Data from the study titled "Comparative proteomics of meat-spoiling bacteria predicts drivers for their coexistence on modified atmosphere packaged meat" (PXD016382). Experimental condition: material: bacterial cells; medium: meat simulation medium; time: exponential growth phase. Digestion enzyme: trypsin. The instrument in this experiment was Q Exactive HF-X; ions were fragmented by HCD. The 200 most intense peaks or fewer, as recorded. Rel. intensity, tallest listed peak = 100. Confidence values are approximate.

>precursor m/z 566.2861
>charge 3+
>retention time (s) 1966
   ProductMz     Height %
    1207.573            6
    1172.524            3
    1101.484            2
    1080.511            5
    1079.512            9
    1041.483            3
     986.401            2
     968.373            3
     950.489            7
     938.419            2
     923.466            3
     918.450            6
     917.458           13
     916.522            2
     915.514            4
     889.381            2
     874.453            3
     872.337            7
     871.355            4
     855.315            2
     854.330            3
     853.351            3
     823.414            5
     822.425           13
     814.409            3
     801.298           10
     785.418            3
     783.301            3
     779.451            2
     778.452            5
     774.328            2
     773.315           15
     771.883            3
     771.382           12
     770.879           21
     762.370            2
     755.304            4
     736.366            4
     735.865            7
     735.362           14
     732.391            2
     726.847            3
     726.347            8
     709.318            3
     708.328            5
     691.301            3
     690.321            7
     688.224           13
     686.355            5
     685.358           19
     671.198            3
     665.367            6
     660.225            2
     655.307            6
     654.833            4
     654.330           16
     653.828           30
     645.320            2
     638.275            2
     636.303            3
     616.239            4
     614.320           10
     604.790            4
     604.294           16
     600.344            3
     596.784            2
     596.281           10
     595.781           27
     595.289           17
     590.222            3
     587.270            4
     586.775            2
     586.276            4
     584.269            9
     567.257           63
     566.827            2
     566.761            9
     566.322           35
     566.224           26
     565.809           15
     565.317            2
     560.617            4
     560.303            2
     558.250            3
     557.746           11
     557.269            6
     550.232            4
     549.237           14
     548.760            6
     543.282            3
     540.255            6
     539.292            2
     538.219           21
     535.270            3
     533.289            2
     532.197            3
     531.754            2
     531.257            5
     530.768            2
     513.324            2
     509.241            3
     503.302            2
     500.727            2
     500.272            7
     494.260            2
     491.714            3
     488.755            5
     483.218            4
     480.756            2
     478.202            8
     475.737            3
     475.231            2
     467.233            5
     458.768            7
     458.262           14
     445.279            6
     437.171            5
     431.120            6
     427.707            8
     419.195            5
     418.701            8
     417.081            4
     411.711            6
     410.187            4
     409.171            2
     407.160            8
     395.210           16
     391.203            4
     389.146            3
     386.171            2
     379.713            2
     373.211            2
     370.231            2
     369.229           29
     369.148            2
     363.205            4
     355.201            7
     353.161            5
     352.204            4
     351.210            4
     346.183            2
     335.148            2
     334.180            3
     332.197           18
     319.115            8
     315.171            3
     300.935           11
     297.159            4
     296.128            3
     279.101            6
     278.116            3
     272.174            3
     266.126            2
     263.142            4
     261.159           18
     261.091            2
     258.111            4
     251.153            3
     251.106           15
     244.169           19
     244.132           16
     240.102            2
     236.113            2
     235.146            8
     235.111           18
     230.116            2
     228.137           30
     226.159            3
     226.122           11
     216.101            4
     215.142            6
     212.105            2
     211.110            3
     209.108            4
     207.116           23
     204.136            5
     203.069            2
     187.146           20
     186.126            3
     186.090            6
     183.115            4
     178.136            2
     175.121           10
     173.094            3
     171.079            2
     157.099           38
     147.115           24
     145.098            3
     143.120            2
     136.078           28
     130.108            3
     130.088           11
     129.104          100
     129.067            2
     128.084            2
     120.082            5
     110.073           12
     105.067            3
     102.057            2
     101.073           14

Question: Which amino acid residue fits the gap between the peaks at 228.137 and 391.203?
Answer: Spacing 163.066 -> tyrosine (Y), residue mass 163.063.

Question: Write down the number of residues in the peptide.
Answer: It contains 15 residues.

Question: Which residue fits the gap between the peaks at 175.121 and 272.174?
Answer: gap=97.053; residue=proline (P); residue mass=97.053

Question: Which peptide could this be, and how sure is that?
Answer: GVAYVQEQHANMPPR (prob. 0.99)

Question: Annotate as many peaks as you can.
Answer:
y(1) 175.121
y(2) 272.174
y(3) 369.229
y(4) 500.272
y(5) 614.320
y(6) 685.358
y(7)^2+ 411.711
y(8)^2+ 475.737
y(9) 1079.512
y(10) 1207.573
y(10)^2+ 604.294
y(11)^2+ 653.828
y(12)^2+ 735.362
y(13)^2+ 770.879
b(2) 157.099
b(3) 228.137
b(4) 391.203
y(3)-NH3 352.204
y(9)-H2O^2+ 531.257
y(10)-H2O^2+ 595.289
y(10)-NH3^2+ 595.781
y(11)-NH3^2+ 645.320
y(13)-NH3^2+ 762.370
a(2) 129.104
a(4) 363.205
internal AN 186.090
internal AY-CO 207.116
internal HA 209.108
internal QE-CO 230.116
internal AY 235.111
internal YV-CO 235.146
internal QE-H2O 240.102
internal QE 258.111
internal YV 263.142
internal QH 266.126
internal VAY 334.180
internal QEQ 386.171
immonium Q 101.073
immonium E 102.057
immonium H 110.073
immonium Y 136.078
a(2) iso1 130.108
internal AY iso1 236.113
y(3) iso1 370.231
y(9)-H2O^2+ iso1 531.754
y(10)-NH3^2+ iso1 596.281
y(10)-NH3^2+ iso2 596.784
y(10)^2+ iso1 604.790
y(11)^2+ iso1 654.330
y(11)^2+ iso2 654.833
y(12)^2+ iso1 735.865
y(12)^2+ iso2 736.366
y(13)^2+ iso1 771.382
y(13)^2+ iso2 771.883
y(9) iso1 1080.511
Looks chimeric with: SQHLVTNFGK, 2+, precursor 565.81. Ions: y(1) 147.115, y(2) 204.136, b(2) 216.101, y(3) 351.210, b(3) 353.161, b(5) 565.317, y(6) 665.367, y(7) 778.452, y(8) 915.514